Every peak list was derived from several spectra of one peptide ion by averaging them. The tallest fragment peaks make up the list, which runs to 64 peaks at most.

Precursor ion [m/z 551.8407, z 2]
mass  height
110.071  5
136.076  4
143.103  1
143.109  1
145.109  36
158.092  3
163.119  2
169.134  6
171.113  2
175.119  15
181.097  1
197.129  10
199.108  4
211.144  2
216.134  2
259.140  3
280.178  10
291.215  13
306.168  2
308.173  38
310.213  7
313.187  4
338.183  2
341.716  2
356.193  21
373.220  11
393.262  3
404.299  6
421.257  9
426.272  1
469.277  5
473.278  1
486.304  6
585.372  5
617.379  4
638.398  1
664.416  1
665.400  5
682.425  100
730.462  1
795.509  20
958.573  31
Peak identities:
y1 +R	175.119
y3 +PT	373.220
y4 +L	486.304
y5 +V	585.372
y6 +P	682.425
y6(2+)	341.716
y7 +I	795.509
b1 +(itraq4)-Y	308.173
b2 +I	421.257
b4 +PV	617.379
b5 +L	730.462
y1-NH3	158.092
y2-NH3	259.140
y3-NH3	356.193
y4-NH3	469.277
y6-H2O	664.416
y6-NH3	665.400
a1	280.178
a2	393.262
internal PV-CO	169.134
internal PT-CO	171.113
internal PT-H2O	181.097
internal PV	197.129
internal PT	199.108
internal IP	211.144
internal IPV	310.213
imm. Y	136.076
whole tag	145.109
Leading candidate: (itraq4)-YIPVLPTR
Estimated probability: 99%
Modified residues: an iTRAQ 4-plex tag on the N-terminus | Chemical formula: C50[13C]3H87N12[15N]O12 | Matched intensity: 82% | Backbone bonds with an ion: 6 of 7 | Order not fixed by the main ion series: P6-T7

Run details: Source organism: Plasmodium falciparum. Fragmentation by HCD.